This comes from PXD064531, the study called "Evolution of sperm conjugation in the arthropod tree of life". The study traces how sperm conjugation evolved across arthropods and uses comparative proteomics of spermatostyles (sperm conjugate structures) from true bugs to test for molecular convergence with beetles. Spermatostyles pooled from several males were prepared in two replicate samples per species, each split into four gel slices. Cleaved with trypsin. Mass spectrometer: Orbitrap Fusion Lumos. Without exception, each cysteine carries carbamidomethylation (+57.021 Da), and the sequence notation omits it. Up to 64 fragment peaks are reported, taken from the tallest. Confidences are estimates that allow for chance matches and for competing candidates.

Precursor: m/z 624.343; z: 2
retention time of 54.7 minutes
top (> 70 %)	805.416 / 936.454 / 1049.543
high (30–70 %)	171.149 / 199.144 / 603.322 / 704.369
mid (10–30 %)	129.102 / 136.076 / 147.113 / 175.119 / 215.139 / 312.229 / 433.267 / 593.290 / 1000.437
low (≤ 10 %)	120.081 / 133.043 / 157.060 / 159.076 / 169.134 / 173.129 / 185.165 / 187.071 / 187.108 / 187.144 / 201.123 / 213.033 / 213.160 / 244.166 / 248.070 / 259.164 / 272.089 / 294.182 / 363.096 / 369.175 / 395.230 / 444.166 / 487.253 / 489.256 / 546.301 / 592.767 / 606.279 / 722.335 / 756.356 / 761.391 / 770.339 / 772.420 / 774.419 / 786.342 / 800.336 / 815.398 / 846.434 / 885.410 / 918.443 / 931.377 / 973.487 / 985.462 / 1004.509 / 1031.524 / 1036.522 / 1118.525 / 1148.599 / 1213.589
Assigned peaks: 159.076 int(TG); 171.149 a2; 173.129 int(TV-CO); 175.119 y1; 185.165 int(VL-CO); 199.144 b2; 201.123 int(TV); 213.160 int(VL); 312.229 b3; 546.301 y5; 603.322 y6; 704.369 y7; 805.416 y8; 918.443 y9-H2O; 936.454 y9; 1031.524 y10-H2O; 1049.543 y10; 1148.599 y11
Best match: VVLMTTGGNTVR (confident)
PTMs: none
Theoretical neutral mass: 1246.6704 Da
Bonds covered: 8 of 11
Residues whose order the peaks leave open: G8-V11